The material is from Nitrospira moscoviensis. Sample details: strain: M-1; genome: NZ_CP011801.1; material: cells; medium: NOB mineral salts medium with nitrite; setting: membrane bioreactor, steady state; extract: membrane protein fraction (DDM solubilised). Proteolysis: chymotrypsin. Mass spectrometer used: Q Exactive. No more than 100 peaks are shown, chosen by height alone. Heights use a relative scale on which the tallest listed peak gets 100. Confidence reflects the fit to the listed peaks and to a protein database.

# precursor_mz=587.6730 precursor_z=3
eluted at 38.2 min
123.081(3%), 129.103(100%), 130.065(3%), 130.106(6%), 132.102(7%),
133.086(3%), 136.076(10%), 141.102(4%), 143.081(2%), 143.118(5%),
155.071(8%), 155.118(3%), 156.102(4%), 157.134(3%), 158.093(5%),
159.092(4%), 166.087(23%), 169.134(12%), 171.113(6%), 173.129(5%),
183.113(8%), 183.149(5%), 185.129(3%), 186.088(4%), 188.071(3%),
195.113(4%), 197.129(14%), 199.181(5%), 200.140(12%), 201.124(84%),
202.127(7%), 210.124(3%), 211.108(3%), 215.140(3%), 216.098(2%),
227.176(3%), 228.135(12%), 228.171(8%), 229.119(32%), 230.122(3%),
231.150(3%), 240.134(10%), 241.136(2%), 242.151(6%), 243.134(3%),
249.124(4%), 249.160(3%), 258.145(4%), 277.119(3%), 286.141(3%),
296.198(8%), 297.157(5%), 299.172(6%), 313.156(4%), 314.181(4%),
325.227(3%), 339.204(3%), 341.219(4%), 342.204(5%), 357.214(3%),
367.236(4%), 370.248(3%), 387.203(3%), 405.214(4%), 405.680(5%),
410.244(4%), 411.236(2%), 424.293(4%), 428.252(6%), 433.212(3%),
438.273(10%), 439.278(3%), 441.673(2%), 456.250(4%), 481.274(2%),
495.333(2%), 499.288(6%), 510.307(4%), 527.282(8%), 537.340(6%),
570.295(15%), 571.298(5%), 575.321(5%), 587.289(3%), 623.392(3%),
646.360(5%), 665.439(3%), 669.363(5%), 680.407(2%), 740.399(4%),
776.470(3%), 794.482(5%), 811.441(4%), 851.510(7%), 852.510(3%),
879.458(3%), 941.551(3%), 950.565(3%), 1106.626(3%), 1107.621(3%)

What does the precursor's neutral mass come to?
1759.997 Da [(m/z − 1.00728) × 3].

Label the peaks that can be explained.
- 166.087: y(1)
- 201.124: a(2)
- 202.127: a(2) 13C
- 211.108: b(2)-H2O
- 229.119: b(2)
- 230.122: b(2) 13C
- 242.151: internal-VAA
- 296.198: internal-PVV
- 299.172: internal-INA
- 313.156: y(2)
- 314.181: internal-NAK
- 325.227: internal-KPV
- 339.204: internal-VKE-H2O
- 341.219: internal-LIN
- 342.204: b(3)
- 357.214: internal-VKE
- 367.236: internal-PVVA
- 370.248: internal-AAVK
- 387.203: internal-KEF-H2O
- 405.214: internal-KEF
- 411.236: internal-NAKP
- 424.293: internal-KPVV
- 428.252: a(4)
- 438.273: internal-PVVAA
- 439.278: internal-PVVAA 13C
- 456.250: b(4)
- 499.288: a(5)
- 527.282: b(5)
- 537.340: internal-PVVAAV
- 570.295: y(4)
- 571.298: y(4) 13C
- 669.363: y(5)
- 740.399: y(6)
- 811.441: y(7)
- 851.510: b(8)
- 852.510: b(8) 13C
- 950.565: b(9)
- 1106.626: y(10)
- 1107.621: y(10) 13C

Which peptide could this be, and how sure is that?
DLINAKPVVAAVKEFF - 99%

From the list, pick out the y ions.
y1, y2, y4, y5, y6, y7 and y10.

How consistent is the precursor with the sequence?
Theory gives m/z 587.6697; the error is then +5.6 ppm.

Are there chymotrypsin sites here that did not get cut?
2, C-terminal to L2 and F15.